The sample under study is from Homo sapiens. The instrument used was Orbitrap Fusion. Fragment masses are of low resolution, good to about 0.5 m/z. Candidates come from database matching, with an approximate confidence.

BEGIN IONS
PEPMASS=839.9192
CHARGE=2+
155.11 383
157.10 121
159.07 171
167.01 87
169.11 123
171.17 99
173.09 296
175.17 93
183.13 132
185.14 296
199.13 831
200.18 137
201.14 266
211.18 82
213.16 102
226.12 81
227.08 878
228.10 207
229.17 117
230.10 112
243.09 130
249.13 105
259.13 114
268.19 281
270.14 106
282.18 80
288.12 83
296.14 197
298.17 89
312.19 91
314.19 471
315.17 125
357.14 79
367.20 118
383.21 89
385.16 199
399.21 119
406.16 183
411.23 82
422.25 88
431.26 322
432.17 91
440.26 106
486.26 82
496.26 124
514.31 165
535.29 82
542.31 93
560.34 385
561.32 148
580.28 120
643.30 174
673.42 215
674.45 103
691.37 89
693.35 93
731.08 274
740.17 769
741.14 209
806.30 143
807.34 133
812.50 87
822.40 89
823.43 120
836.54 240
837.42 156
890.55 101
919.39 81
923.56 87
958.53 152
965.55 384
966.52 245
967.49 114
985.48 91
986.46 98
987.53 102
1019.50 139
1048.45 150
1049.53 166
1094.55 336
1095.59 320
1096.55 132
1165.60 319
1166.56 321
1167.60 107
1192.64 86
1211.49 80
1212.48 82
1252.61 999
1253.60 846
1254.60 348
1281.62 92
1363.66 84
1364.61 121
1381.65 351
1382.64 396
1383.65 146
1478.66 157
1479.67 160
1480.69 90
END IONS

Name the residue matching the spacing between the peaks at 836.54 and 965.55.
The spacing comes out at 129.01. That corresponds to glutamate (E), residue mass 129.04.

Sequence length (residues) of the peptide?
Residue count: 14.

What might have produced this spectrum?
LSPESAEEYIEYLK[Label:13C(6)15N(2)]
Confidence: 99%

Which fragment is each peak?
y1 = 155.11; a2 = 173.09; b2-H2O = 183.13; b2 = 201.14; y2 = 268.19; a3 = 270.14; b3 = 298.17; a4 = 399.21; y3 = 431.26; y3 M+1 = 432.17; a5 = 486.26; b5-H2O = 496.26; b5 = 514.31; y4-H2O = 542.31; y4 = 560.34; y4 M+1 = 561.32; y5 = 673.42; y5 M+1 = 674.45; y11²⁺ = 691.37; y12²⁺ = 740.17; y6 = 836.54; y6 M+1 = 837.42; y7 = 965.55; y7 M+1 = 966.52; y8 = 1094.55; y9 = 1165.60; y10 = 1252.61; y10 M+1 = 1253.60; y11-H2O = 1363.66; y11-NH3 = 1364.61; y11 = 1381.65; y12 = 1478.66; y12 M+1 = 1479.67

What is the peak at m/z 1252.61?
At m/z 1252.61 the ion is y10, which denotes the last 10 residues (SAEEYIEYLK), charge 1+.

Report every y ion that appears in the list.
y1, y2, y3, y4, y5, y6, y7, y8, y9, y10, y11 and y12.

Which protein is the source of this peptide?
Pre-mRNA-splicing factor SYF1 (XAB2, Q9HCS7), residues 175 to 188.